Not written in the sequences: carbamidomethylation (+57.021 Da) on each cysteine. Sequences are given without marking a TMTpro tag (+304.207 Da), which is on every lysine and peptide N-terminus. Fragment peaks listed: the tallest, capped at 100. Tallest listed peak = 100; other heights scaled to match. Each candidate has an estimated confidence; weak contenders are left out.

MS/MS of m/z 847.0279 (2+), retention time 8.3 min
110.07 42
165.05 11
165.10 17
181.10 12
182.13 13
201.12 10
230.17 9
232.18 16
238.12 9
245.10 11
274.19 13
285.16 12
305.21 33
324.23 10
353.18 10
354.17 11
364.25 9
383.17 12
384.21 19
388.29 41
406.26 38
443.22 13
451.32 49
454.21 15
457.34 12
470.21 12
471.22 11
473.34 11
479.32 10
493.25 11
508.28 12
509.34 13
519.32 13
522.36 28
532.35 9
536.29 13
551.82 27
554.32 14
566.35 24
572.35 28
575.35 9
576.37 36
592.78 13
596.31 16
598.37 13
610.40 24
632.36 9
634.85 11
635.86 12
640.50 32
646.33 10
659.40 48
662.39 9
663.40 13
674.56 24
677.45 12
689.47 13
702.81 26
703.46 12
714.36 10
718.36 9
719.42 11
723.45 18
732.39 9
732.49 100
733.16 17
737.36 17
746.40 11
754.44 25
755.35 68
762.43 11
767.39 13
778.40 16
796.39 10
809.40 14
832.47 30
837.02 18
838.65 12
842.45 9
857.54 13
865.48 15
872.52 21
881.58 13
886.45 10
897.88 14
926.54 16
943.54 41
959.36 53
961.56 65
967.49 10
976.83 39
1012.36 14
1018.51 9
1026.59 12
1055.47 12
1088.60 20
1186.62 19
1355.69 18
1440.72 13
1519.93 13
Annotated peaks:
451.32,y1 +K
522.36,y2 +A
732.49,y4 +PL
406.26,b1 +T
576.37,b3 +LG
663.40,b4 +S
961.56,b7 +ANL
943.54,b7-H2O
305.21,tag ion
Match: TLGSANLPLAK
Confidence: 0.99
Runners-up: none
Calculated mass: 1692.0431 Da
Cleavages seen: 6 of 10
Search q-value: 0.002
Source protein: Angiotensin-converting enzyme (ACE, P12821)
Residues: 126-136
Protein's organism: Homo sapiens
Order not fixed by the main ion series: L2-G3, A5-L7, P8-L9

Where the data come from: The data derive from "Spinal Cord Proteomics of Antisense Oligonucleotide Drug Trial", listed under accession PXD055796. Taxon: Homo sapiens. Experimental condition: run type: fraction series; material: spinal cord tissue; extract: high-pH reversed-phase peptide fraction; fraction: 25. The protein sample was treated with trypsin for digestion. The instrument in this experiment was Orbitrap Astral; ions were fragmented by HCD.